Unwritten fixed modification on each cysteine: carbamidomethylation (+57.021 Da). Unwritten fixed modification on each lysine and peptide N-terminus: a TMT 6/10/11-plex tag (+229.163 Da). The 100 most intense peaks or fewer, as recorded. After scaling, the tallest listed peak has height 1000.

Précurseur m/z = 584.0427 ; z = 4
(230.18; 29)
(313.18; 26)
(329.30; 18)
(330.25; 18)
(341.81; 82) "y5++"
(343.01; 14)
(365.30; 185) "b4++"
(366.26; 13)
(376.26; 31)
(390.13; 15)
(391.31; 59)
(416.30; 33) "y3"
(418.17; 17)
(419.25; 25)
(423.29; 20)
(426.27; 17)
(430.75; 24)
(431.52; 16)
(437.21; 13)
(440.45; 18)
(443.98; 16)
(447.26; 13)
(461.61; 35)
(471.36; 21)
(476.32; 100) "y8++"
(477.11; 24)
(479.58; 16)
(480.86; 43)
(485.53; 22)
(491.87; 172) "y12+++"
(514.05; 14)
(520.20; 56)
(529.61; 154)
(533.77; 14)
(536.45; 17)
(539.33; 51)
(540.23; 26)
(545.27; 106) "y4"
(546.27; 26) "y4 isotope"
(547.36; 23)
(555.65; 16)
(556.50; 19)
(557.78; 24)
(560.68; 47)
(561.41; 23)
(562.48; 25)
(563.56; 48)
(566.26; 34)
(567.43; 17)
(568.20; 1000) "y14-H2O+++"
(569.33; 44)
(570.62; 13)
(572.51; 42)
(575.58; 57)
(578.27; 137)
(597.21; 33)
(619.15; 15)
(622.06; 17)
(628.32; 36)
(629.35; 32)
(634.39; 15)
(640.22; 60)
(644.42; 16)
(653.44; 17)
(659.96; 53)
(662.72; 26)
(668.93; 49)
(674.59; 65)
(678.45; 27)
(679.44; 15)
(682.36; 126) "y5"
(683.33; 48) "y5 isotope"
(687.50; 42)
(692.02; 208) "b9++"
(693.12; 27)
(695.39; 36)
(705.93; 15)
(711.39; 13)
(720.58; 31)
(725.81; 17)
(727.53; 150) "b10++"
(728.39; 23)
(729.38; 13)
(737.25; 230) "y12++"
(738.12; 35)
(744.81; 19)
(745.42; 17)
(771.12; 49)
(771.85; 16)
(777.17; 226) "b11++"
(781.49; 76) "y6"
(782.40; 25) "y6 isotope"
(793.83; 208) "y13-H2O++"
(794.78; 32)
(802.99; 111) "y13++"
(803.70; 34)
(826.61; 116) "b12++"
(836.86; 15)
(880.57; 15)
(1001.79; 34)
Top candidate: DRLDMPYM(ox)DAVVHEIQR
Reliability: 98%
Theoretical neutral mass: 2332.1507 Da; Precursor error: -3.8 ppm; Backbone bonds with an ion: 8 of 16; Protein match: Cytochrome P450 2E1 (Cyp2e1, P05182); Protein positions: 343-359; Measured neutral mass: 2332.142 Da; Order not shown by the fragments: D1-D4, P6-D9, I15-R17

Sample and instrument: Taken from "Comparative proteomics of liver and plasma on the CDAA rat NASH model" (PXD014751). This sample is of Rattus norvegicus origin. Conditions of this sample: strain: Han Wistar (RjHan:WI); time: 12 weeks on diet; diet: CDAA and CSAA animals mixed in one TMT plex. Peptides were produced with trypsin as the protease. Acquisition: CID on Orbitrap Fusion Lumos. The fragment scans are low resolution (about ±0.5 m/z).